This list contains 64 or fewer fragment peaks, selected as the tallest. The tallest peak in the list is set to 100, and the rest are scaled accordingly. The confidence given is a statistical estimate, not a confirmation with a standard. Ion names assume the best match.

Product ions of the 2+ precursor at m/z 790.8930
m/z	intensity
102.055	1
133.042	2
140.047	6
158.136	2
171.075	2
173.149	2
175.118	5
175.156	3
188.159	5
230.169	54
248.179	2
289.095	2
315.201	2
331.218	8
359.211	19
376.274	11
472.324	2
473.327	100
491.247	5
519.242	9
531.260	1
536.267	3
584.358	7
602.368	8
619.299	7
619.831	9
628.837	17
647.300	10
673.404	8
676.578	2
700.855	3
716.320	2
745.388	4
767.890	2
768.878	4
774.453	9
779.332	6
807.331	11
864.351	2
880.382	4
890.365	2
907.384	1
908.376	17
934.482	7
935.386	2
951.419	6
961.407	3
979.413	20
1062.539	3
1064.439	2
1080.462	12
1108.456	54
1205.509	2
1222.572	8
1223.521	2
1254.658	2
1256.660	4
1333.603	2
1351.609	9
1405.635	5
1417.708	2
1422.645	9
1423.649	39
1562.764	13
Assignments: 376.274 y1 +K(tmt); 473.327 y2 +P; 602.368 y3 +E; 673.404 y4 +A; 774.453 y5 +T; 934.482 y6 +C(cam); 1062.539 y7 +Q; 1222.572 y8 +C(cam); 359.211 b1 +(tmt)-E; 519.242 b2 +C(cam); 647.300 b3 +Q; 807.331 b4 +C(cam); 908.376 b5 +T; 979.413 b6 +A; 1108.456 b7 +E; 1205.509 b8 +P; 584.358 y3-H2O; 890.365 b5-H2O; 961.407 b6-H2O; 331.218 a1; 491.247 a2; 619.299 a3; 779.332 a4; 880.382 a5; 951.419 a6; 1080.462 a7; 289.095 int(C(cam)Q); 102.055 E immonium; 133.042 C(cam) immonium; 230.169 tag ion
Proposed sequence: (tmt)-EC(cam)QC(cam)TAEPK(tmt) 0.99
Mods: a TMT 6/10/11-plex tag on the N-terminus, carbamidomethylation on C2, carbamidomethylation on C4 and a TMT 6/10/11-plex tag on K9
Monoisotopic mass: 1579.7740 Da
Backbone bonds with an ion: 8 of 8
Source protein: ADAM10 endopeptidase (NEMVEDRAFT_v1g20904, A7S393)
Species: Nematostella vectensis
Stretches of unproven order: none

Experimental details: Species: Nematostella vectensis. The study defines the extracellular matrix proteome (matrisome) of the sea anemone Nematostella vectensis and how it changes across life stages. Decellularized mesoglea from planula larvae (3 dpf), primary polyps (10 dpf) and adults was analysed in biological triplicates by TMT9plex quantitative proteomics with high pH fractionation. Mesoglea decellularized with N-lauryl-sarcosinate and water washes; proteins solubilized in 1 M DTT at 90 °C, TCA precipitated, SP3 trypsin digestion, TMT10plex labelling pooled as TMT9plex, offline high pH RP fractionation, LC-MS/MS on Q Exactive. Sample conditions: material: decellularized mesoglea (extracellular matrix). The protease here was trypsin. Spectra from Q Exactive.